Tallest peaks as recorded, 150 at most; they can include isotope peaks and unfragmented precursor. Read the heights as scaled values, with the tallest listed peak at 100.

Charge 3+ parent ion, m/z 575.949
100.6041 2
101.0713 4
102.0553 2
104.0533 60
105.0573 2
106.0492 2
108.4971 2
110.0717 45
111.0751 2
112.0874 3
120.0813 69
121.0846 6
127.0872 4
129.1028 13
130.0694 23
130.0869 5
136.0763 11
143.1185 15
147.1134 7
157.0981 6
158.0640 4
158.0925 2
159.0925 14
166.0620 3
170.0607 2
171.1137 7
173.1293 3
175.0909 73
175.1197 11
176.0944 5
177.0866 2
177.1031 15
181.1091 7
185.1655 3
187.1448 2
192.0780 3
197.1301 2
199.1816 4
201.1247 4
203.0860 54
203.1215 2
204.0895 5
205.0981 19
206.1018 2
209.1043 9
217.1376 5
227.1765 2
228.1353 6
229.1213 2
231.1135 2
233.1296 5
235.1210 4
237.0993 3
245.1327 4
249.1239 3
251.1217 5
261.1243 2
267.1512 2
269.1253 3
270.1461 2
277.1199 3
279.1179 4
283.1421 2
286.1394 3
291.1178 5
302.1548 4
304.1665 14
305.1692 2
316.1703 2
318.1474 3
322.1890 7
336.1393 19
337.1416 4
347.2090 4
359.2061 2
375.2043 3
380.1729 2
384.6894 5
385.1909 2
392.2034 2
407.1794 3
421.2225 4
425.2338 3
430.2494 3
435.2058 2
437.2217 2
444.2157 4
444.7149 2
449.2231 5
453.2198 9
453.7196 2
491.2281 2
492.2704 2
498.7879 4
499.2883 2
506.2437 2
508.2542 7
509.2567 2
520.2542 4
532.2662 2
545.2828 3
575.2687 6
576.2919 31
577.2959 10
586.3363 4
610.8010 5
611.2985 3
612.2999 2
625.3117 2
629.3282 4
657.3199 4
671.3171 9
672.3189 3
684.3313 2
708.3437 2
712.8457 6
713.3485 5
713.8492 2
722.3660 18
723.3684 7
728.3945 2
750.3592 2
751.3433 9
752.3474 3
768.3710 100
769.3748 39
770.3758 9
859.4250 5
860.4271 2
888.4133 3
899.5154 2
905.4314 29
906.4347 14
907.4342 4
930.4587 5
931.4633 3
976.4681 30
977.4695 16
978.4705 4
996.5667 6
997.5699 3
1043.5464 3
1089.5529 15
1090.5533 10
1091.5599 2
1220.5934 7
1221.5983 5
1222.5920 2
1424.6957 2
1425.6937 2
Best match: MAVGFMLAHPYGFT[Formyl]R
Confidence: high, 90%
PTMs: formylation on T14
Elemental formula: C80H116N20O19S2
Calculated monoisotopic mass: 1724.8167 Da
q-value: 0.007
Observed mass: 1724.825 Da
Residues the ladder does not order: G12-F13
Assigned peaks: y1 at 175.12; y2 at 304.17; y4 at 508.25; y5 at 671.32; y6 at 768.37; y6 2+ at 384.69; y7 at 905.43; y7 2+ at 453.22; y8 at 976.47; y9 at 1089.55; y9 2+ at 545.28; y10 at 1220.59; y10 2+ at 610.80; y11 2+ at 684.33; y12 at 1424.70; y12 2+ at 712.85; y14 3+ at 532.27; b2 at 203.09; b3 at 302.15; b5 at 506.24; y1-NH3 at 158.09; y4-NH3 at 491.23; y6-NH3 at 751.34; y7-H2O 2+ at 444.22; a2 at 175.09; internal VG-CO at 129.10; internal AV-CO at 143.12; internal VG at 157.10; internal AV at 171.11; internal GF-CO at 177.10; internal AH-CO at 181.11; internal GF at 205.10; internal AH at 209.10; internal ML-CO at 217.14; internal AVG at 228.14; internal PY-CO at 233.13; internal HP at 235.12; internal ML at 245.13; internal FT[Formyl]-CO at 249.12; internal FM-CO at 251.12; internal PY at 261.12; internal FT[Formyl] at 277.12; internal FM at 279.12; internal MLA at 316.17; internal PYG at 318.15; internal LAH at 322.19; internal GFM at 336.14; internal AVGF at 375.20; internal FML at 392.20; internal VGFM at 435.21; internal GFML at 449.22; imm. M at 104.05; imm. H at 110.07; imm. R-NH3 at 112.09; imm. F at 120.08; imm. Y at 136.08; imm. M iso1 at 105.06; imm. H iso1 at 111.08; imm. F iso1 at 121.08; a2 iso1 at 176.09; b2 iso1 at 204.09; internal GF iso1 at 206.10; y2 iso1 at 305.17; internal GFM iso1 at 337.14; y6 2+ iso1 at 385.19; y7-H2O 2+ iso1 at 444.71; y7 2+ iso1 at 453.72; y4 iso1 at 509.26; y10 2+ iso1 at 611.30; y5 iso1 at 672.32; y12 2+ iso1 at 713.35; y12 2+ iso2 at 713.85; y6-NH3 iso1 at 752.35; y6 iso1 at 769.37; y6 iso2 at 770.38; y7 iso1 at 906.43; y7 iso2 at 907.43; y8 iso1 at 977.47; y8 iso2 at 978.47; y9 iso1 at 1090.55; y9 iso2 at 1091.56; y10 iso1 at 1221.60; y10 iso2 at 1222.59; y12 iso1 at 1425.69

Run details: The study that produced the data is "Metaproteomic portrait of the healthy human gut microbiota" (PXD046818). Fecal samples from existing datasets; LC-MS/MS data-dependent label-free acquisition on Orbitrap instruments, no subcellular or offline peptide fractionation; preparation per original studies. The sample: organism: human gut metagenome; material: feces; clinical group: healthy. The peptides result from digestion with trypsin. Which instrument and fragmentation? orbitrap and HCD.